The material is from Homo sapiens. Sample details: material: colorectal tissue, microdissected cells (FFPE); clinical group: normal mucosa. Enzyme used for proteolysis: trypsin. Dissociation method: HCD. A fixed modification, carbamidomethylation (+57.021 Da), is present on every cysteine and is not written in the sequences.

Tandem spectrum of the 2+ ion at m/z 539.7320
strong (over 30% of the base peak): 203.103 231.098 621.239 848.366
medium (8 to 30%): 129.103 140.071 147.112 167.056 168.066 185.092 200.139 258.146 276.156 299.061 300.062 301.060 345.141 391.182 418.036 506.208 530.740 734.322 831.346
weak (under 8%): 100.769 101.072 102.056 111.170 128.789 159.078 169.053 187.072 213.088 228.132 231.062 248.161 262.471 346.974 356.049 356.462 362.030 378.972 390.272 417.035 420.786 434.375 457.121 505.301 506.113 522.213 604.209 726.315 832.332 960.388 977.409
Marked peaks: 147.11 y1; 276.16 y2; 391.18 y3; 506.21 y4; 621.24 y5; 734.32 y6; 848.37 y7; 977.41 y8; 231.10 b2; 345.14 b3; 129.10 y1-H2O; 258.15 y2-H2O; 604.21 y5-NH3; 831.35 y7-NH3; 960.39 y8-NH3; 213.09 b2-H2O; 203.10 a2; 231.06 int N[+0.9840]D; 102.06 immonium E
Candidates, best first: {"TENLN[+0.9840]DDEK": "very strong, 99%"}
Molecular formula: C42H67N11O22
Theoretical neutral mass: 1077.4462 Da
Bonds covered: 8 of 8
From protein: Plastin-2 (LCP1, P13796)
Position in protein: 571-579
Species: Homo sapiens
Residues whose order the peaks leave open: none